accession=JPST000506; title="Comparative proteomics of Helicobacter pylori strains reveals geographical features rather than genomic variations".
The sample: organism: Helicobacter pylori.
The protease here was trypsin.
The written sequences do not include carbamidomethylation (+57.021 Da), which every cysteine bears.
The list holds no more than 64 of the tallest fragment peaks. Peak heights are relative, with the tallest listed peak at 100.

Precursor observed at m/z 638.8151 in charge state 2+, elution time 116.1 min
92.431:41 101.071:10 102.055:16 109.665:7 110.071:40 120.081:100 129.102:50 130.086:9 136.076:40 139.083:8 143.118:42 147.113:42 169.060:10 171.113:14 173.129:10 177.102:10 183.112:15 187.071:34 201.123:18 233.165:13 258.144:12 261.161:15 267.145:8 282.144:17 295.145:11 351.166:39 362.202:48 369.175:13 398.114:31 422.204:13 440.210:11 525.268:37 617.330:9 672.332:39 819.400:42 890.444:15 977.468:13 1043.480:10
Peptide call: EGLSAFFYSQK
Confidence: 0.99
Elemental formula: C60H85N13O18; Monoisotopic mass: 1275.6136 Da; Matched intensity: 73%; Bonds covered: 8 of 10; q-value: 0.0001
Marked peaks: 120.081 (Imm-F), 129.102 (y1-H2O), 362.202 (y3), 143.118 (GL-CO internal), 819.400 (y6), 147.113 (y1), 136.076 (Imm-Y), 672.332 (y5), 525.268 (y4), 187.071 (b2), 201.123 (LS internal), 282.144 (b3-H2O), 102.055 (a1), 183.112 (LS-H2O internal), 890.444 (y7), 171.113 (GL internal), 977.468 (y8), 369.175 (b4-H2O), 258.144 (y2-NH3), 440.210 (b5-H2O), 295.145 (FF internal), 173.129 (LS-CO internal), 101.071 (Imm-Q), 169.060 (b2-H2O), 130.086 (y1-NH3)